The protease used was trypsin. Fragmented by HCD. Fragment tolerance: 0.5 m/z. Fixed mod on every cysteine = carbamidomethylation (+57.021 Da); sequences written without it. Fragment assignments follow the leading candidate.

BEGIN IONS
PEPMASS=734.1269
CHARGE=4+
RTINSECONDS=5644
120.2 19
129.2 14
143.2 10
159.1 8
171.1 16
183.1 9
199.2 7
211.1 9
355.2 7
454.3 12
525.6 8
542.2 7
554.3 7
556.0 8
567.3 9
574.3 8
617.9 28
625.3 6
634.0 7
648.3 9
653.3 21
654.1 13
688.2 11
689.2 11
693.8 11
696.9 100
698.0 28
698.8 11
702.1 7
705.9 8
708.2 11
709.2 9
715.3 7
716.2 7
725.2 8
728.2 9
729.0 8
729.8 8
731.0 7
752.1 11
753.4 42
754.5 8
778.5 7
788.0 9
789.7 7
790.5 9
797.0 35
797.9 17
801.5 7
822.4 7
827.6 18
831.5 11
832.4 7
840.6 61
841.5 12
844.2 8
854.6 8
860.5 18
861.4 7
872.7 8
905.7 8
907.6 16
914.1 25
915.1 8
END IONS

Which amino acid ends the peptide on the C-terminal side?
Lysine, written K.

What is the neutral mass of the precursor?
2932.478 Da, found by subtracting 1.00728 from the m/z and multiplying the difference by 4.

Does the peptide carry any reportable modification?
No, nothing to report.

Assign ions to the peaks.
y7 at 648.3, y13²⁺ at 617.9, y14²⁺ +A at 653.3, y15²⁺ +S at 696.9, y16²⁺ +L at 753.4, y17²⁺ +S at 797.0, y18²⁺ +S at 840.6, y19²⁺ +F at 914.1, y25³⁺ at 827.6, b4 at 355.2, b5 +V at 454.3, b6 +L at 567.3, b9 +KDP at 907.6, b11²⁺ +SL at 554.3, y6-NH3 or y12²⁺ at 574.3, p-H2O⁴⁺ at 729.8, immonium F at 120.2

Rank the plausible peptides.
GSPLVLKDPSLFSSLSASSTSSHGSSAAQK (0.99)